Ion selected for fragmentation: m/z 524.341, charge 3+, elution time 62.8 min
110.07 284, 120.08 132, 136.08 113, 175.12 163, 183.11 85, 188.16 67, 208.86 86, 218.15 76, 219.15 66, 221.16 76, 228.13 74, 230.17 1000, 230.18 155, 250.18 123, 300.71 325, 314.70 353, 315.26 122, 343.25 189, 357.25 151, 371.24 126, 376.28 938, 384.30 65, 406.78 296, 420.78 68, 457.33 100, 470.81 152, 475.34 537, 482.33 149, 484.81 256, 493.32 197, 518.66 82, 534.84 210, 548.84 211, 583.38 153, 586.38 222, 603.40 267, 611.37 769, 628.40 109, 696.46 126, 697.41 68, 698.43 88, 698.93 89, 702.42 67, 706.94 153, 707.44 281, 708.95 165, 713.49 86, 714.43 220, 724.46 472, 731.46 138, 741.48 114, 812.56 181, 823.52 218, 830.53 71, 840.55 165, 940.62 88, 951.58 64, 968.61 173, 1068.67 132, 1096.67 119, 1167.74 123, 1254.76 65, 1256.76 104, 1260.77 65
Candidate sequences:
#1 [+229.1629]-IREIVQQVK[+229.1629] [99%]
Bonds covered: 8 of 8
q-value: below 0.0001
Source protein: Insulin-like growth factor 2 mRNA-binding protein 2 (IGF2BP2, Q9Y6M1)
Taxon: Homo sapiens
Matched peaks:
int VQ	228.13
cleaved tag	230.17
b2 2+	250.18
b3 2+	314.70
a1	315.26
b1	343.25
b4 2+	371.24
y1	376.28
b5 2+	420.78
y2-H2O	457.33
y2	475.34
b2-NH3	482.33
b6 2+	484.81
parent-NH3 3+	518.66
b7 2+	548.84
y3-NH3	586.38
y3	603.40
b3-NH3	611.37
b3	628.40
a4	713.49
y4-NH3	714.43
b4-NH3	724.46
y4	731.46
b4	741.48
a5	812.56
b5-NH3	823.52
y5	830.53
b5	840.55
a6	940.62
b6-NH3	951.58
b6	968.61
a7	1068.67
b7	1096.67

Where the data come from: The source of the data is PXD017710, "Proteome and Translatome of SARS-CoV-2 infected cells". Organism of origin: Homo sapiens. Conditions of this sample: run type: fraction series; material: cells; fraction: 7. Proteins were subjected to digestion with trypsin. Setup: Q Exactive HF, HCD.